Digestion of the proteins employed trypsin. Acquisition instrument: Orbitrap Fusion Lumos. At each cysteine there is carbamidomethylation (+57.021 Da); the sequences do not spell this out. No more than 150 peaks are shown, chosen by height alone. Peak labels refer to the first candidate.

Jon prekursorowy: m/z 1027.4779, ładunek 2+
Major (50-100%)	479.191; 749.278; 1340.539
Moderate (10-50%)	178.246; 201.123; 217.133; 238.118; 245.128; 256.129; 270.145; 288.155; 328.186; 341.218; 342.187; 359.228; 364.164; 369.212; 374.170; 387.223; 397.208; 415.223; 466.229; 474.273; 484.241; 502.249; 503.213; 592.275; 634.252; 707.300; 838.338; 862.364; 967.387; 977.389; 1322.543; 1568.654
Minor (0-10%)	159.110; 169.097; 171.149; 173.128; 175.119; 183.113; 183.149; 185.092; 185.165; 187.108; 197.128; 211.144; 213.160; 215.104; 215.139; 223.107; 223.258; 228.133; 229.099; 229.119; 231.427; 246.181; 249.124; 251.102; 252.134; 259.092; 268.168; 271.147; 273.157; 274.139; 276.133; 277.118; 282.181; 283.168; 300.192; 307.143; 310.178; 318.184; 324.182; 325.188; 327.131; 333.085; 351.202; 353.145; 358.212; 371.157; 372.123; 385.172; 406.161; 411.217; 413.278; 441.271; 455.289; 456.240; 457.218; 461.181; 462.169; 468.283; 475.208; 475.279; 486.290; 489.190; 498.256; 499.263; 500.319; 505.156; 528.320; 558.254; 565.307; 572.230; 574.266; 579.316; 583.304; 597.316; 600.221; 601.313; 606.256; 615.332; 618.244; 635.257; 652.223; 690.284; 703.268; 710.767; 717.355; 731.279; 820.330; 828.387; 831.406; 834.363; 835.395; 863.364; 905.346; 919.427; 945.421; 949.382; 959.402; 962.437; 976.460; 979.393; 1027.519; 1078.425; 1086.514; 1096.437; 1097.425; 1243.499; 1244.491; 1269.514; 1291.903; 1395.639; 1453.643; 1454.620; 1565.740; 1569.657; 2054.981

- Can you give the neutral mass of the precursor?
  2052.941 Da, i.e. (m/z − 1.00728) × 2.

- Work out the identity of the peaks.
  {"1340.539": "y11", "479.191": "y4", "749.278": "int PFEEMD", "256.129": "b3-H2O", "592.275": "y5", "503.213": "int PFEE", "364.164": "y3", "369.212": "b4-H2O", "707.300": "y6", "374.170": "int PFE", "387.223": "b4", "328.186": "int LVD", "838.338": "y7", "270.145": "int SSL-H2O", "201.123": "int SL", "359.228": "a4", "1322.543": "y11-H2O", "967.387": "y8", "288.155": "int SSL", "634.252": "int PFEEM", "1568.654": "y13", "217.133": "int PF-CO", "245.128": "int PF", "274.139": "b3", "601.313": "b6", "187.108": "b2", "173.128": "int SL-CO", "211.144": "int IP", "183.149": "int IP-CO", "834.363": "y14^2", "1096.437": "y9", "307.143": "y2", "300.192": "int SLV", "259.092": "int EE", "949.382": "y8-H2O", "333.085": "int N(deam)GC", "169.097": "b2-H2O", "213.160": "int LV", "583.304": "b6-H2O", "1243.499": "y10", "282.181": "int SLV-H2O", "462.169": "y4-NH3", "1078.425": "y9-H2O", "461.181": "y4-H2O", "185.165": "int LV-CO", "229.119": "int DI", "441.271": "int LVDI", "1244.491": "y10+i", "215.104": "int VD", "820.330": "y7-H2O", "358.212": "int IPF", "277.118": "int FE", "468.283": "b5-H2O", "1453.643": "y12", "486.290": "b5", "690.284": "y6-NH3", "249.124": "int FE-CO", "406.161": "int FEE", "505.156": "int EEMD", "159.110": "a2", "183.113": "int SL-H2O", "1569.657": "y13+i", "271.147": "int SSL-H2O+i", "635.257": "int PFEEM+i"}

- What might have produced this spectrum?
  VSSLVDIPFEEMDIN(deam)GCK (0.99)

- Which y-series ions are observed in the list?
  y2, y3, y4, y5, y6, y7, y8, y9, y10, y11, y12, y13 and y14.